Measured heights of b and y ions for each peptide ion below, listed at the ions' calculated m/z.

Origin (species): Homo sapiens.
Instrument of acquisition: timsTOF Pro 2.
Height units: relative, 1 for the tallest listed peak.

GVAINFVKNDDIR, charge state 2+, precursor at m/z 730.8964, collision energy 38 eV
228.134 : 0.42 <b3>
288.203 : 1.00 <y2>
341.218 : 0.38 <b4>
403.230 : 0.54 <y3>
518.257 : 0.10 <y4>
602.330 : 0.22 <b6>
632.300 : 0.28 <y5>
701.398 : 0.28 <b7>
760.395 : 0.46 <y6>
859.463 : 0.23 <y7>
1006.532 : 0.68 <y8>
1058.563 : 0.16 <b10>
1120.575 : 0.36 <y9>
1173.590 : 0.09 <b11>
1286.674 : 0.18 <b12>
1304.696 : 0.17 <y11>

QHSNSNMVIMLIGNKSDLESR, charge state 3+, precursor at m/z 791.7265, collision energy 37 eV
266.125 : 0.60 <b2>
504.278 : 0.65 <y4>
706.337 : 0.40 <y6>
738.398 : 0.69 <y13 2+>
799.315 : 0.93 <b7>
898.384 : 0.18 <b8>
910.474 : 0.27 <y16 2+>
1005.496 : 0.20 <y9>
1011.468 : 0.18 <b9>
1054.527 : 0.36 <y19 2+>
1118.580 : 0.73 <y10>
1231.664 : 1.00 <y11>

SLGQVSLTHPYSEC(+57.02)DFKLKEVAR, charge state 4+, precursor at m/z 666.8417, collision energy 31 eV
485.272 : 0.67 <b5>
495.808 : 0.51 <y8 2+>
602.362 : 0.65 <y5>
715.446 : 0.35 <y6>
871.433 : 0.68 <y14 2+>
939.962 : 0.54 <y15 2+>
990.609 : 0.58 <y8>
1090.544 : 1.00 <y18 2+>
1394.710 : 0.14 <y11>

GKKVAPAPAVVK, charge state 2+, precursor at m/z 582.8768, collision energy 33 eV
246.181 : 0.37 <y2>
314.219 : 0.43 <b3>
345.250 : 0.31 <y3>
413.287 : 0.38 <b4>
416.287 : 0.51 <y4>
484.324 : 0.21 <b5>
513.340 : 0.79 <y5>
581.377 : 0.27 <b6>
584.377 : 0.17 <y6>
652.414 : 0.18 <b7>
681.429 : 1.00 <y7>
749.467 : 0.07 <b8>
752.466 : 0.48 <y8>
820.504 : 0.33 <b9>
851.535 : 0.74 <y9>
919.572 : 0.22 <b10>
979.630 : 0.34 <y10>
1018.641 : 0.21 <b11>

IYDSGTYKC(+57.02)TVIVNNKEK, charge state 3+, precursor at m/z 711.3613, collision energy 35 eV
276.155 : 0.12 <y2>
277.155 : 0.11 <b2>
366.206 : 0.40 <y6 2+>
392.182 : 0.46 <b3>
404.250 : 0.12 <y3>
472.282 : 0.71 <y8 2+>
479.214 : 0.36 <b4>
518.293 : 0.77 <y4>
544.740 : 0.21 <b9 2+>
595.263 : 1.00 <b10 2+>
602.821 : 0.46 <y10 2+>
632.336 : 0.22 <y5>
666.869 : 0.11 <y11 2+>
731.405 : 0.63 <y6>
748.401 : 0.61 <y12 2+>
798.924 : 0.76 <y13 2+>
800.346 : 0.11 <b7>
827.435 : 0.23 <y14 2+>
844.489 : 0.44 <y7>
864.917 : 0.23 <b15 2+>
870.951 : 0.11 <y15 2+>
928.441 : 0.15 <b8>
928.465 : 0.46 <y16 2+>
928.964 : 0.54 <b16 2+>
943.557 : 0.30 <y8>
1009.996 : 0.24 <y17 2+>
1044.605 : 0.26 <y9>
1088.472 : 0.12 <b9>
1189.519 : 0.34 <b10>
1204.635 : 0.22 <y10>
1288.588 : 0.72 <b11>
1332.730 : 0.69 <y11>
1500.740 : 0.30 <b13>

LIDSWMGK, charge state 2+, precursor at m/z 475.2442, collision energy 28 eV
204.134 : 0.15 <y2>
335.175 : 0.68 <y3>
521.254 : 0.57 <y4>
608.286 : 0.48 <y5>
723.313 : 1.00 <y6>
836.397 : 0.26 <y7>

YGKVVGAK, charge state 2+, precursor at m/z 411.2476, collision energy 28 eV
275.171 : 0.90 <y3>
349.187 : 0.65 <b3>
374.240 : 0.68 <y4>
448.255 : 1.00 <b4>
473.308 : 0.87 <y5>
547.324 : 0.54 <b5>
601.403 : 0.88 <y6>
658.425 : 0.44 <y7>
675.382 : 0.40 <b7>

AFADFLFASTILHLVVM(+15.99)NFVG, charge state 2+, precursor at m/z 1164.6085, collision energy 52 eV
552.245 : 0.22 <b5>
583.254 : 0.78 <y5>
665.329 : 0.57 <b6>
883.435 : 1.00 <b8>
1646.894 : 0.52 <b15>

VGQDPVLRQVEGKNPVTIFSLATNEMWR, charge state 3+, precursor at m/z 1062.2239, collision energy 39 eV
361.198 : 0.68 <y2>
400.183 : 0.66 <b4>
497.235 : 0.44 <b5>
621.281 : 0.47 <y4>
703.891 : 0.16 <b13 2+>
760.913 : 0.16 <b14 2+>
836.372 : 0.16 <y6>
858.973 : 0.60 <b16 2+>
907.409 : 0.16 <y7>
909.497 : 0.81 <b17 2+>
966.039 : 1.00 <b18 2+>
982.507 : 0.95 <y17 2+>
1020.493 : 0.35 <y8>
1039.573 : 0.53 <b19 2+>
1107.525 : 0.63 <y9>
1221.659 : 0.71 <b11>
1238.642 : 0.61 <y21 2+>
1278.680 : 0.16 <b12>
1393.245 : 0.16 <y24 2+>
1406.775 : 0.35 <b13>
1664.846 : 0.39 <y14>

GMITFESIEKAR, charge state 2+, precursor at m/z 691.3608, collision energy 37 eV
246.156 : 0.11 <y2>
302.153 : 0.68 <b3>
374.251 : 0.38 <y3>
403.201 : 0.42 <b4>
503.294 : 0.64 <y4>
550.269 : 0.13 <b5>
616.378 : 0.26 <y5>
703.410 : 0.92 <y6>
832.452 : 1.00 <y7>
979.521 : 0.91 <y8>
1080.568 : 0.61 <y9>
1193.652 : 0.11 <y10>

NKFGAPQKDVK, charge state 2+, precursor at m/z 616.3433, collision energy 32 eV
243.145 : 0.68 <b2>
246.181 : 0.85 <y2>
390.214 : 0.15 <b3>
489.303 : 1.00 <y4>
518.272 : 0.31 <b5>
617.362 : 0.36 <y5>
714.414 : 0.81 <y6>
743.383 : 0.16 <b7>
785.452 : 0.63 <y7>
842.473 : 0.28 <y8>
871.478 : 0.35 <b8>
989.541 : 0.41 <y9>

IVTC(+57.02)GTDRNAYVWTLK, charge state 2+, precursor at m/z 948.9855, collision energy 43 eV
260.197 : 0.66 <y2>
314.207 : 0.20 <b3>
361.245 : 0.38 <y3>
531.260 : 0.36 <b5>
547.324 : 0.91 <y4>
646.392 : 1.00 <y5>
747.334 : 0.50 <b7>
1017.478 : 0.44 <b9>
1088.515 : 0.34 <b10>
1251.579 : 0.56 <b11>
1350.647 : 0.17 <b12>
1536.726 : 0.20 <b13>
1637.774 : 0.36 <b14>